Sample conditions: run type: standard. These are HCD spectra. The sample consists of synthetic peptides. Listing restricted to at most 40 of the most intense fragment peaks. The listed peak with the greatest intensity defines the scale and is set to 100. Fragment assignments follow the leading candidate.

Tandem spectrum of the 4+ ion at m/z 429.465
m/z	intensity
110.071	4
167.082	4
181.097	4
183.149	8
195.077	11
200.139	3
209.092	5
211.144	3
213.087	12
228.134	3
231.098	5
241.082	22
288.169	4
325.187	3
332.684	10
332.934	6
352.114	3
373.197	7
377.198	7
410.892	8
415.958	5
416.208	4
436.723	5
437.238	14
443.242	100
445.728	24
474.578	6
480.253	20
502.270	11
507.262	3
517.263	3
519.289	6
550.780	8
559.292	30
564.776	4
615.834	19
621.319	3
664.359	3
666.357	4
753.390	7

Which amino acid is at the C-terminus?
R = arginine.

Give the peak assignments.
519.289 = y4, 666.357 = y5, 753.390 = y6, 377.198 = y6(2+), 445.728 = y7(2+), 502.270 = y8(2+), 559.292 = y9(2+), 373.197 = y9(3+), 615.834 = y10(2+), 410.892 = y10(3+), 664.359 = y11(2+), 443.242 = y11(3+), 332.684 = y11(4+), 436.723 = y7-H2O(2+), 550.780 = y9-NH3(2+), 241.082 = b2-H2O, 231.098 = a2, 183.149 = int. PL-CO, 200.139 = int. LN-CO, 211.144 = int. PL, 228.134 = int. LN, 325.187 = int. PLN, 110.071 = immonium H, 332.934 = y11(4+)+i

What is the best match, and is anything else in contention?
{"EEEPLNIHSFSKER": 0.99}